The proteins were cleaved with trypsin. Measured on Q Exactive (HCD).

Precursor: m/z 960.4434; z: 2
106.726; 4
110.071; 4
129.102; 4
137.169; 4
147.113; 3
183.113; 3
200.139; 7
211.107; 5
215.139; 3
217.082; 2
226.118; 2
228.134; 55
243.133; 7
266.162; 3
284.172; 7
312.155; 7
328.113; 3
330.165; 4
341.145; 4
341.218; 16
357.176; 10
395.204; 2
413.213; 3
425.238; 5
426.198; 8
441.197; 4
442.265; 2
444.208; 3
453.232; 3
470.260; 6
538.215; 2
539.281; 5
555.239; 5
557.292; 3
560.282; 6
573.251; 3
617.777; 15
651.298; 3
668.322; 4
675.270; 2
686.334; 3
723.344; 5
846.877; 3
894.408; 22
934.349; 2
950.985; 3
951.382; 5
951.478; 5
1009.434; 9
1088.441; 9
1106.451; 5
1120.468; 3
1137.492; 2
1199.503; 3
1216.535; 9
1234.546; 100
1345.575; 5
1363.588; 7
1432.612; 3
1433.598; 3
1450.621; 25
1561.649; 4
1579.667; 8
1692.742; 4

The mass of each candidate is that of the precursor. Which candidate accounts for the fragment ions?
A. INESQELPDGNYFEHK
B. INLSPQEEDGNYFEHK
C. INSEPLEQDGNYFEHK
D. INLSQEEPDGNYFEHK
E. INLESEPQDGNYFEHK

Answer: E, INLESEPQDGNYFEHK. Matched b and y fragment ions: 12 for A, 12 for B, 12 for C, 12 for D and 20 for E.

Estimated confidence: confident, 99%
Labelled peaks:
- 110.071: immonium H
- 129.102: y1-H2O
- 147.113: y1
- 200.139: a2
- 211.107: b2-NH3
- 215.139: internal LE-CO
- 217.082: internal ES
- 226.118: internal PQ
- 228.134: b2
- 243.133: internal LE
- 266.162: y2-H2O
- 284.172: y2
- 312.155: internal LES-H2O
- 330.165: internal LES
- 341.145: internal PQD
- 341.218: b3
- 357.176: internal NLE
- 395.204: y3-H2O
- 413.213: y3
- 442.265: a4
- 444.208: internal NLES
- 453.232: b4-NH3
- 470.260: b4
- 539.281: b5-H2O
- 557.292: b5
- 560.282: y4
- 617.777: y10++
- 668.322: b6-H2O
- 675.270: internal PQDGNY
- 686.334: b6
- 723.344: y5
- 846.877: y14++
- 894.408: y7
- 1009.434: y8
- 1120.468: y9-NH3
- 1137.492: y9
- 1216.535: y10-H2O
- 1234.546: y10
- 1345.575: y11-H2O
- 1363.588: y11
- 1432.612: y12-H2O
- 1433.598: y12-NH3
- 1450.621: y12
- 1561.649: y13-H2O
- 1579.667: y13
- 1692.742: y14